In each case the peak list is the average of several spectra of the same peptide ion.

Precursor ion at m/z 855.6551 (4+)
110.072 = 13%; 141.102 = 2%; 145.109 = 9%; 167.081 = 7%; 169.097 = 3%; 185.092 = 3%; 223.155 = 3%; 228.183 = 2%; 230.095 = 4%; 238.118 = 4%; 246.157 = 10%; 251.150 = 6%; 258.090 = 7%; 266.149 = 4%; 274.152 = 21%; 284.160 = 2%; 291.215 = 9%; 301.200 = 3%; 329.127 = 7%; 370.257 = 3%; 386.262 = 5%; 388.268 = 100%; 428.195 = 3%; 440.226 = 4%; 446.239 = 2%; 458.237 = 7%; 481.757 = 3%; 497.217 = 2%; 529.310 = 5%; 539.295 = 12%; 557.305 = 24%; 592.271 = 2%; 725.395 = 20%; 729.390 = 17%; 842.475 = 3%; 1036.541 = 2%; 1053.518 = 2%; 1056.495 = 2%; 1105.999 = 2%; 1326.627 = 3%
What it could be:
* [iTRAQ4plex]-EPSVPAPC[Carbamidomethyl]AVSAAFERS[Phospho]PS[Phospho]PVHLPEDPK[iTRAQ4plex] - 55%
* [iTRAQ4plex]-EPSVPAPC[Carbamidomethyl]AVS[Phospho]AAFERS[Phospho]PSPVHLPEDPK[iTRAQ4plex] - 15%
* [iTRAQ4plex]-EPSVPAPC[Carbamidomethyl]AVS[Phospho]AAFERSPS[Phospho]PVHLPEDPK[iTRAQ4plex] - 15%
From protein: La-related protein 4B (Larp4b, Q6A0A2) | Residues: 585-612 | Organism: Mus musculus
Ions assigned (best match): y1 291.215, y2 388.268, y5 729.390, y6 842.475, b1 274.152, b3 458.237, b4 557.305, b6 725.395, b9 1053.518, y2-H2O 370.257, y7-NH3(2+) 481.757, b3-H2O 440.226, b4-H2O 539.295, a1 246.157, a4 529.310, internal-PA-CO 141.102, internal-PS-H2O 167.081, internal-PA 169.097, internal-PS 185.092, internal-HL-CO 223.155, internal-PC[Carbamidomethyl]-CO 230.095, internal-HL 251.150, internal-PC[Carbamidomethyl] 258.090, internal-PAP 266.149, internal-PSV 284.160, internal-APC[Carbamidomethyl] 329.127, internal-PC[Carbamidomethyl]AV 428.195, internal-PAPC[Carbamidomethyl]A 497.217, H immonium 110.072, whole tag 145.109

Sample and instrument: Taxon: Mus musculus. Fragmentation = HCD.